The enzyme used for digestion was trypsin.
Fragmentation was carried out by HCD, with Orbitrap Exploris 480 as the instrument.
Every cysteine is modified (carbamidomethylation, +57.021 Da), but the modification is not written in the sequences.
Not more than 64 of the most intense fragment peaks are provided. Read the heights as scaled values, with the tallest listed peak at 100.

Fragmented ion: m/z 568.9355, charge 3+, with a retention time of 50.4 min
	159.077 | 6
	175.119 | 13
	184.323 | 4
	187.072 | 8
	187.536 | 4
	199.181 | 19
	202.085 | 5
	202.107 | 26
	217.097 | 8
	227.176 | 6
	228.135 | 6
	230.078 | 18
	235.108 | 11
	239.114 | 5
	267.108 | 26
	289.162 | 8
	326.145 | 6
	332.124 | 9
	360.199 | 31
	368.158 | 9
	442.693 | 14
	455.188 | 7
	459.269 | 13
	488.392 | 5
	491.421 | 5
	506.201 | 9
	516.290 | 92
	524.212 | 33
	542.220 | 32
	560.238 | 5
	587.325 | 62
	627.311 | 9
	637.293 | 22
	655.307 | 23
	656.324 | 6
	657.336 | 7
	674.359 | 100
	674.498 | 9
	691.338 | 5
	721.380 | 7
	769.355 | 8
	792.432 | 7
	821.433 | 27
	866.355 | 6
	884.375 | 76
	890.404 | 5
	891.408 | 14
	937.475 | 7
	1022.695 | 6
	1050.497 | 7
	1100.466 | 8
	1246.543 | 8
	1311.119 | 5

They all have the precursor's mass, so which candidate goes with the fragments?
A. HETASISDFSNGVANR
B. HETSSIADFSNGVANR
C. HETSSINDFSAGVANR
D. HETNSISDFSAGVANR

(C)

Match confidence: 99%
Interpreted peaks: 175.119 -> y1, 289.162 -> y2, 360.199 -> y3, 459.269 -> y4, 516.290 -> y5, 587.325 -> y6, 674.359 -> y7, 821.433 -> y8, 1050.497 -> y10, 267.108 -> b2, 368.158 -> b3, 455.188 -> b4, 542.220 -> b5, 655.307 -> b6, 769.355 -> b7, 884.375 -> b8, 442.693 -> b8^2+, 1246.543 -> b12, 657.336 -> y7-17, 524.212 -> b5-18, 637.293 -> b6-18, 866.355 -> b8-18, 1100.466 -> b10-18, 239.114 -> a2, 627.311 -> a6, 159.077 -> internal-SA, 217.097 -> internal-FS-18, 228.135 -> internal-IN, 230.078 -> internal-ND, 235.108 -> internal-FS